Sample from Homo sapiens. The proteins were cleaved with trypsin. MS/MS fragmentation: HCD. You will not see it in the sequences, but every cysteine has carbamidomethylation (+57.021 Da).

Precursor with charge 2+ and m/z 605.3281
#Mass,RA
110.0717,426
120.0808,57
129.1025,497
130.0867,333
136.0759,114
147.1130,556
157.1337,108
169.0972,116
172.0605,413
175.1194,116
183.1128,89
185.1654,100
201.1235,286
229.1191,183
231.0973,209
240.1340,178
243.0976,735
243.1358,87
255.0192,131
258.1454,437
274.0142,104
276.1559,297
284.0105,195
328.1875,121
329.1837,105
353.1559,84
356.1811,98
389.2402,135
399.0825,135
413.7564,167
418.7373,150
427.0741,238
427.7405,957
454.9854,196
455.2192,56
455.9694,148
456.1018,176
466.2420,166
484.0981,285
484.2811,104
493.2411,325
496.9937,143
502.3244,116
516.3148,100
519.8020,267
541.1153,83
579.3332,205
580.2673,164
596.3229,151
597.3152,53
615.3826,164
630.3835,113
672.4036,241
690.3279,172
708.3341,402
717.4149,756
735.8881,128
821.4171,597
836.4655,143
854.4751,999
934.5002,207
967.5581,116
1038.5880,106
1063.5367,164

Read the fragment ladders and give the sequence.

Precursor: m/z 605.3281; charge: 2+; neutral mass: 1208.642 Da.

y series | from C-terminus | start H2O + H+ (19.018):
y1 147.1130: +128.0952 = K
y2 276.1559: +129.0429 = E
y3 389.2402: +113.0843 = L/I
y4 502.3244: +113.0842 = L/I
y5 630.3835: +128.0591 = Q
y6 717.4149: +87.0314 = S
y7 854.4751: +137.0602 = H
y8 967.5581: +113.0830 = L/I
y9 1038.5880: +71.0299 = A
From: last y ion; to: whole peptide (MH+); difference: 171.06 = a gap consistent with G + N

b-ion ladder, read starting at the N-terminus, from a single proton (1.007):
b ion 172.0605: +171.0532 = a gap consistent with G + N
b ion 243.0976: +71.0371 = A
b ion 356.1811: +113.0835 = L/I
b ion 493.2411: +137.0600 = H
b ion 580.2673: +87.0262 = S
b ion 708.3341: +128.0668 = Q
b ion 821.4171: +113.0830 = L/I
b ion 934.5002: +113.0831 = L/I
b ion 1063.5367: +129.0365 = E
Whole peptide (MH+, less water) minus the last b ion: 128.10 = K

Reading, N- to C-terminus: [gap 171.0532]ALHSQLLEK (unresolved stretches are given as masses). Read L as L or I.

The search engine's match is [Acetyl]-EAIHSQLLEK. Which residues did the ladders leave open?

171.0532: [Acetyl]-E, 171.053 by calculation
Total: 1208.640 Da calculated, 1208.642 Da from the precursor.

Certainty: near certain
Ions assigned: y1 +K at 147.1130; y2 +E at 276.1559; y3 +L at 389.2402; y4 +L at 502.3244; y5 +Q at 630.3835; y6 +S at 717.4149; y7 +H at 854.4751; y7(2+) at 427.7405; y8 +I at 967.5581; y8(2+) at 484.2811; y9 +A at 1038.5880; y9(2+) at 519.8020; b1 +[Acetyl]-E at 172.0605; b2 +A at 243.0976; b3 +I at 356.1811; b4 +H at 493.2411; b5 +S at 580.2673; b6 +Q at 708.3341; b7 +L at 821.4171; b8 +L at 934.5002; b9 +E at 1063.5367; y1-18 at 129.1025; y1-17 at 130.0867; y2-18 at 258.1454; y7-18 at 836.4655; y7-18(2+) at 418.7373; b6-18 at 690.3279; a3 at 328.1875; precursor-18(2+) at 596.3229; int. LE at 243.1358; int. SQL at 329.1837; int. HSQ at 353.1559; int. IHSQ at 466.2420; imm H at 110.0717